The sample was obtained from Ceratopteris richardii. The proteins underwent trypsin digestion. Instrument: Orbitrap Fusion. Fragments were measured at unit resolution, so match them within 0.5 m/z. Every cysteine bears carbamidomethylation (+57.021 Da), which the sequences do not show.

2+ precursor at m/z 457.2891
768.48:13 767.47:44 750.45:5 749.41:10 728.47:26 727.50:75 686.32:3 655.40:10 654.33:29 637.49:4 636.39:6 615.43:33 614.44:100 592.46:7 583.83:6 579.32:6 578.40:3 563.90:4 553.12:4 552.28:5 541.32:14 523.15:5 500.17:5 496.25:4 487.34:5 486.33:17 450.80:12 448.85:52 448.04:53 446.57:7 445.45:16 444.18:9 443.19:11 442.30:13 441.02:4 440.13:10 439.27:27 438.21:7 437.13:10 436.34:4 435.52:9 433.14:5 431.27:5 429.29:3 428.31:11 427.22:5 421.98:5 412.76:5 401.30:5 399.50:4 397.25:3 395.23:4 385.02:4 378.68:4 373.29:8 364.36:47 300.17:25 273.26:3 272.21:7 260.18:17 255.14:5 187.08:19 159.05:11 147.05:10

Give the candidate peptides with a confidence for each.
DAIQIIIK
Confidence: 99%

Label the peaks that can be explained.
147.05,y1
260.18,y2
373.29,y3
486.33,y4
614.44,y5
727.50,y6
364.36,y6 2+
187.08,b2
300.17,b3
428.31,b4
541.32,b5
654.33,b6
767.47,b7
636.39,b6-H2O
749.41,b7-H2O
159.05,a2
272.21,a3
448.04,precursor-H2O 2+
429.29,b4 13C
487.34,y4 13C
615.43,y5 13C
655.40,b6 13C
728.47,y6 13C
768.48,b7 13C

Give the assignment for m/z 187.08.
The annotation at m/z 187.08 is b2, which stands for the first 2 residues (DA), charge 1+.